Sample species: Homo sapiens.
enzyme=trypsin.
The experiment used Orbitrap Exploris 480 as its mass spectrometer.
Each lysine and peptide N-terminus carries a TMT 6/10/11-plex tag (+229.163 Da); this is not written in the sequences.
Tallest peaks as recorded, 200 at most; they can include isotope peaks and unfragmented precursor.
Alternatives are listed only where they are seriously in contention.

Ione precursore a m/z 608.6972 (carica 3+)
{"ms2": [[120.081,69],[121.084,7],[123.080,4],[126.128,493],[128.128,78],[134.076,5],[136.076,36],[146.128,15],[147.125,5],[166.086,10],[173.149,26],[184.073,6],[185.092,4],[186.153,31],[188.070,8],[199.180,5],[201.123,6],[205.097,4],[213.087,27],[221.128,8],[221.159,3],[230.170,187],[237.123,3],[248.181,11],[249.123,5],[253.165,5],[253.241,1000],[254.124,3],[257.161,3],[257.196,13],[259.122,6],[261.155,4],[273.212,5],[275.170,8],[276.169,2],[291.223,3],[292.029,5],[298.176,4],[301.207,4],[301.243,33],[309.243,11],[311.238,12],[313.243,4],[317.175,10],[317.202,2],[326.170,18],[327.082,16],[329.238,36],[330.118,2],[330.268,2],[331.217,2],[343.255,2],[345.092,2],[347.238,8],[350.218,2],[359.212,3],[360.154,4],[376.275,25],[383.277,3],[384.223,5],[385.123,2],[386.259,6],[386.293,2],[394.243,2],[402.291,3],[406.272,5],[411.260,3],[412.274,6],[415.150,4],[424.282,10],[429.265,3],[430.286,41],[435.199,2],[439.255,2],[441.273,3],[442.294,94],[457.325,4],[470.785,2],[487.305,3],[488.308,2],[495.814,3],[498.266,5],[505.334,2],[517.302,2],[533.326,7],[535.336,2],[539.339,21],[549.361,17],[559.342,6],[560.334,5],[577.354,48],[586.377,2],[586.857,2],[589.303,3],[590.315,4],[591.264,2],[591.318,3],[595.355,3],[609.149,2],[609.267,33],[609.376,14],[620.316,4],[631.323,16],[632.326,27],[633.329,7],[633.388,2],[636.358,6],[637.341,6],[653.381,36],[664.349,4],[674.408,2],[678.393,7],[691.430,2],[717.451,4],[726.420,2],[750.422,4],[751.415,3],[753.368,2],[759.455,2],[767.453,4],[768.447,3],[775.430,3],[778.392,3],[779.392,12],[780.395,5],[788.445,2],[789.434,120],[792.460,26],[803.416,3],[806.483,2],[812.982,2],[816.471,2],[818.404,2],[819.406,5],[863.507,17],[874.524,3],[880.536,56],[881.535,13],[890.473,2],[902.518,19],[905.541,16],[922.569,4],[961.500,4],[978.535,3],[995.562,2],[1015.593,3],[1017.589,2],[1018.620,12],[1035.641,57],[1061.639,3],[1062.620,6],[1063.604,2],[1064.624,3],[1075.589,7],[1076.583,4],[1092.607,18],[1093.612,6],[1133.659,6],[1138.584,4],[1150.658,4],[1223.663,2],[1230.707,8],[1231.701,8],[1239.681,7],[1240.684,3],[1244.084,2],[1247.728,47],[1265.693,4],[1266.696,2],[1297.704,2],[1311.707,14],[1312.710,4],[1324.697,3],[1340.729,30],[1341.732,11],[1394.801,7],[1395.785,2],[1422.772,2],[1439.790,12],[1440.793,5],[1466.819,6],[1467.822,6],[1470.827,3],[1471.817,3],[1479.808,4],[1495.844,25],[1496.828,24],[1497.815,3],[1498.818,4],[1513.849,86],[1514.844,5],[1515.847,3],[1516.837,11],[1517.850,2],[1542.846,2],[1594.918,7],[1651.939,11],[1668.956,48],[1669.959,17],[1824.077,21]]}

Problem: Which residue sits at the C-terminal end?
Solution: K (lysine).

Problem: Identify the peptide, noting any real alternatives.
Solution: VTFPDIIRNYK (0.99)

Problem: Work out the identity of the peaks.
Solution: 120.081 is Imm-F, 121.084 is Imm-F+i, 126.128 is reporter, 128.128 is reporter, 136.076 is Imm-Y, 230.170 is tag ion, 301.243 is a1, 326.170 is internal PDI, 329.238 is b1, 360.154 is internal FPD, 376.275 is y1, 383.277 is internal IIR, 402.291 is a2, 412.274 is b2-H2O, 430.286 is b2, 439.255 is internal PDII, 539.339 is y2, 549.361 is a3, 559.342 is b3-H2O, 577.354 is b3, 595.355 is internal PDIIR, 636.358 is y3-NH3, 653.381 is y3, 674.408 is b4, 789.434 is b5, 792.460 is y4-NH3, 874.524 is a6, 902.518 is b6, 905.541 is y5-NH3, 922.569 is y5, 1015.593 is b7, 1018.620 is y6-NH3, 1035.641 is y6, 1133.659 is y7-NH3, 1230.707 is y8-NH3, 1231.701 is y8-NH3+i, 1247.728 is y8, 1394.801 is y9, 1495.844 is y10, 1824.077 is precursor

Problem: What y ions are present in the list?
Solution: y1, y2, y3, y5, y6, y8, y9 and y10.

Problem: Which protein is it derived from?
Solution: Signal transducer and activator of transcription 1-alpha/beta (STAT1, P42224), residues 642 to 652.

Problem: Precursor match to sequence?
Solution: Compared with the calculated m/z (608.6976), the error amounts to -0.7 ppm.